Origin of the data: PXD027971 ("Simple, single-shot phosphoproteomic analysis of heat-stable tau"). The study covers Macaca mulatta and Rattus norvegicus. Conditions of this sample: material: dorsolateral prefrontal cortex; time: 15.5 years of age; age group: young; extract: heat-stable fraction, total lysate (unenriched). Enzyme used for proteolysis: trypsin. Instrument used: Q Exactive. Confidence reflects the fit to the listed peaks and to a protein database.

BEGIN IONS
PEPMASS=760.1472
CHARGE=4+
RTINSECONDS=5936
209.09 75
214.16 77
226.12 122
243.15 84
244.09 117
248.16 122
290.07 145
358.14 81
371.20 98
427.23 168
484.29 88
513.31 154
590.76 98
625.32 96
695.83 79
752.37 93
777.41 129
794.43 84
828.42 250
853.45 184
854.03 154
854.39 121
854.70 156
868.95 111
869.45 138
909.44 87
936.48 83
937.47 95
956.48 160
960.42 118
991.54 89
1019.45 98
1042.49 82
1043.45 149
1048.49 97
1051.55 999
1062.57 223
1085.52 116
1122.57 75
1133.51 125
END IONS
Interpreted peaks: [(1051.55, "y(9)"), (828.42, "y(15)-H2O^2"), (853.45, "y(7)"), (427.23, "y(7)^2"), (513.31, "y(4)"), (869.45, "b(17)^2 isotope"), (226.12, "b(2)-NH3"), (244.09, "internal QD"), (868.95, "b(17)^2"), (371.20, "b(3)"), (625.32, "b(18)^3"), (937.47, "b(18)^2"), (484.29, "b(4)"), (243.15, "b(2)"), (936.48, "y(8)-H2O"), (1122.57, "y(20)^2")]
What it could be:
1. NKQLPAAAPDKTEVTGDHIPTPQDLPQR	very likely
Monoisotopic mass: 3036.5629 Da | Share of listed intensity explained: 51% | Bond coverage: 9 of 27 | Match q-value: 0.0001